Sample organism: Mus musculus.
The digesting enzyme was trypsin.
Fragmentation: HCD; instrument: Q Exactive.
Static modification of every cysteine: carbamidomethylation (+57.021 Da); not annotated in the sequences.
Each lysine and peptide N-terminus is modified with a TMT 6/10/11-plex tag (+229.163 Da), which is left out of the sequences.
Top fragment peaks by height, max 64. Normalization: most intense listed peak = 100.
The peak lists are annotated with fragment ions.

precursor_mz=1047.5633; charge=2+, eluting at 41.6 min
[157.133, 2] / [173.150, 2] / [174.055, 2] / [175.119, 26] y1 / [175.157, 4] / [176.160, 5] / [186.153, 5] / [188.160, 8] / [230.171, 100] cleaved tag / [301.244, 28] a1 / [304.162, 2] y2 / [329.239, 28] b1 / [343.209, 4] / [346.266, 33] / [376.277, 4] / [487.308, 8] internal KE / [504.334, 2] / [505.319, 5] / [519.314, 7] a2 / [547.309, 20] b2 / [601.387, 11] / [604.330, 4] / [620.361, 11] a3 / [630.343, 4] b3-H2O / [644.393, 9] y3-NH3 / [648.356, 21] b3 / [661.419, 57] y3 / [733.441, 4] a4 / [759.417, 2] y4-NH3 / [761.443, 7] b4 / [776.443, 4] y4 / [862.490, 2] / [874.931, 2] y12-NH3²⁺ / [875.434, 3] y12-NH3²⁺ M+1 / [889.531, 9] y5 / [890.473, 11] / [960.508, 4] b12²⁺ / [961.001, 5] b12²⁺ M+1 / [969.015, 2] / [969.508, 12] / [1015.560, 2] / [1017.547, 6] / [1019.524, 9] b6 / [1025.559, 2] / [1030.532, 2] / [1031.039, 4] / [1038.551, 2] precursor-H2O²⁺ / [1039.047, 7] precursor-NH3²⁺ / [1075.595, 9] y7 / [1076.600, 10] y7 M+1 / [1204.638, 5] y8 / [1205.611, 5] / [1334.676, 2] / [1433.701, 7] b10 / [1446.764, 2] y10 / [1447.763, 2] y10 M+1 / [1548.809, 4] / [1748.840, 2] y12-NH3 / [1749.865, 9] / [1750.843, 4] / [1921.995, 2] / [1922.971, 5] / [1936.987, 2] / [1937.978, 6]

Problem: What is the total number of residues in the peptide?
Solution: Residue count: 13.

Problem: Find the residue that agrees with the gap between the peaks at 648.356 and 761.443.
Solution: The gap comes to 113.087. The residue that fits is leucine or isoleucine (L/I), residue mass 113.084.

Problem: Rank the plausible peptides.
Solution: VW[Dioxidation]TIEEGELDKER
Estimated probability: 0.90

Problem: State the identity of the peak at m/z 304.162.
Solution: m/z 304.162 is labelled y2, which refers to the last 2 residues (ER), charge 1+.

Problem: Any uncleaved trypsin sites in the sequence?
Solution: n = 1; after K11.